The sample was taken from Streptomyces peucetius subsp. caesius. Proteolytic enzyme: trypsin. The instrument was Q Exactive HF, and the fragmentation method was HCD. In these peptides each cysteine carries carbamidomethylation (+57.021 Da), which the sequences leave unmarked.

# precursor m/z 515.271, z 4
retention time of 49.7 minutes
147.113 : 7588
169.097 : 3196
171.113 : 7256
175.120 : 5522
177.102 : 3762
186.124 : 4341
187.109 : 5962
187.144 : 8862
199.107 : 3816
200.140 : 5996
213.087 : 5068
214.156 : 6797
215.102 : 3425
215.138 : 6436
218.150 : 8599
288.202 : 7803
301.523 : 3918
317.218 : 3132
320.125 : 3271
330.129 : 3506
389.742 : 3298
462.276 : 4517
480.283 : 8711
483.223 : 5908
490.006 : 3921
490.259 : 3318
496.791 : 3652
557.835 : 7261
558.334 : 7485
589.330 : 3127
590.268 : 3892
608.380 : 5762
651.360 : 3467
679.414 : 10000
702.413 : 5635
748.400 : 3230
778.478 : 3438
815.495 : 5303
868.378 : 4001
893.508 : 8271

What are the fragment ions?
- y(1), 147.11
- y(2), 218.15
- y(3), 317.22
- y(4), 480.28
- y(5), 608.38
- y(6), 679.41
- y(7), 778.48
- y(7)^2+, 389.74
- y(8), 893.51
- y(9)^2+, 496.79
- y(18)^4+, 490.01
- b(2), 199.11
- y(2)-H2O, 200.14
- a(2), 171.11
- int(GFD), 320.13
- int(DVD), 330.13
- y(18)^4+ isotope, 490.26

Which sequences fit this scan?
{"TPDGKFTGFDVDVAKYVAK": 0.99}